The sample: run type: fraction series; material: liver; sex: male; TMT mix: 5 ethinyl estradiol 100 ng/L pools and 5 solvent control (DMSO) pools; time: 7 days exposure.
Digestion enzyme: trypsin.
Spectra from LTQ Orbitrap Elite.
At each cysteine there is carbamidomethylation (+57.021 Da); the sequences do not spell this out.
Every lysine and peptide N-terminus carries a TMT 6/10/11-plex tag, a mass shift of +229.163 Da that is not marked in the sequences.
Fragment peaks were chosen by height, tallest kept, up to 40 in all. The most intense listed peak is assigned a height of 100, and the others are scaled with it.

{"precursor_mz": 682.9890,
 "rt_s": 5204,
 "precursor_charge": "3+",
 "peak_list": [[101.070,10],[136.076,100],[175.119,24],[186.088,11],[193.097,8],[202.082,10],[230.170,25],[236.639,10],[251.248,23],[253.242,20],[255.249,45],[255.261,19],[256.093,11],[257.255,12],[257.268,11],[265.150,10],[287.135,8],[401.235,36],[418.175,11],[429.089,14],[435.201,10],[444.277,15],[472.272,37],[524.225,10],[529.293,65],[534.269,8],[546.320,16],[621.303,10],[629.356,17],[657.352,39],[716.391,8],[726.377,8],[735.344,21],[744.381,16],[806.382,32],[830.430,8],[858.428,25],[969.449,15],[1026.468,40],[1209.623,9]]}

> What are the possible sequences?
GNAGQSNYGYANSVMER
Chance of being right: 99%

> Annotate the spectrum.
101.070 (immonium Q), 136.076 (immonium Y), 175.119 (y1), 186.088 (int(NA)), 202.082 (int(SN)), 230.170 (tag ion), 287.135 (y2-NH3), 401.235 (b2), 418.175 (y3-NH3), 435.201 (y3), 444.277 (a3), 472.272 (b3), 529.293 (b4), 534.269 (y4), 621.303 (y5), 629.356 (a5), 657.352 (b5), 716.391 (a6), 726.377 (b6-H2O), 735.344 (y6), 744.381 (b6), 806.382 (y7), 830.430 (a7), 858.428 (b7), 969.449 (y8), 1026.468 (y9)

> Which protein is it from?
Fatty acid synthase (A0A3Q2DDZ3), residues 49 to 65.

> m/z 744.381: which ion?
The peak at m/z 744.381 is b6: the first 6 residues (GNAGQS), charge 1+.

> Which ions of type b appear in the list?
b2, b3, b4, b5, b6 and b7.

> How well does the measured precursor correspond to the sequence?
theoretical_mz=682.9882; error=+1.2 ppm.